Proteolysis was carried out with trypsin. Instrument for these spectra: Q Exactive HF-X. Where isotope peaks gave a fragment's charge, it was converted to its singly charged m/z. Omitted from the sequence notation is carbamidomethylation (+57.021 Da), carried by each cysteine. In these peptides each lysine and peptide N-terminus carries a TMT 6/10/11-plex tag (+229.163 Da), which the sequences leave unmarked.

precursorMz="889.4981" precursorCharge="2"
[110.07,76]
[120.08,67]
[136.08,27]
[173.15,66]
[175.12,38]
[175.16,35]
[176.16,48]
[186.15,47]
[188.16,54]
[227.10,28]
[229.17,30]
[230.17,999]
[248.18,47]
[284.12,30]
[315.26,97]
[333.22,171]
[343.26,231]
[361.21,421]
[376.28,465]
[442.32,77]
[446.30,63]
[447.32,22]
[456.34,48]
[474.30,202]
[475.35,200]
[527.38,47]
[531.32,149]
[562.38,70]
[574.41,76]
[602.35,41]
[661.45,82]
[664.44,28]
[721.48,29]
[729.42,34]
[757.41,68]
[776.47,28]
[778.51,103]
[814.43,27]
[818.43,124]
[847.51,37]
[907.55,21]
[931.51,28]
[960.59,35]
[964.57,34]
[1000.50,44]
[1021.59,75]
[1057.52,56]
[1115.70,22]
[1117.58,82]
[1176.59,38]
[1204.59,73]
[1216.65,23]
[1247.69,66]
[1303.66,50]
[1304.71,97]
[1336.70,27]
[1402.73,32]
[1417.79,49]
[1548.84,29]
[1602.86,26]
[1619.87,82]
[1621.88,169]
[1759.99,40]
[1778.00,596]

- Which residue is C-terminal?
  Lysine, K.

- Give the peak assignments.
  376.28 = y1, 475.35 = y2, 574.41 = y3, 721.48 = y4, 778.51 = y5, 907.55 = y6, 964.57 = y7, 1021.59 = y8, 1247.69 = y10, 1304.71 = y11, 1417.79 = y12, 361.21 = b1, 474.30 = b2, 531.32 = b3, 757.41 = b5, 814.43 = b6, 1000.50 = b8, 1057.52 = b9, 1204.59 = b10, 1303.66 = b11, 1402.73 = b12, 333.22 = a1, 446.30 = a2, 729.42 = a5, 1176.59 = a10, 1778.00 = precursor, 227.10 = internal-PE, 284.12 = internal-GPE, 120.08 = Imm-F, 230.17 = tag ion

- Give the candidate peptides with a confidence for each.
    MLGPEGGEGFVVK: 99%

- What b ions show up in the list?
  b1, b2, b3, b5, b6, b8, b9, b10, b11 and b12.

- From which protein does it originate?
  Heterogeneous nuclear ribonucleoprotein F (HNRNPF, P52597), residues 2 to 14.

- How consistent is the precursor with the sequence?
  That is an error of -1.9 ppm, since the calculated m/z is 889.4998.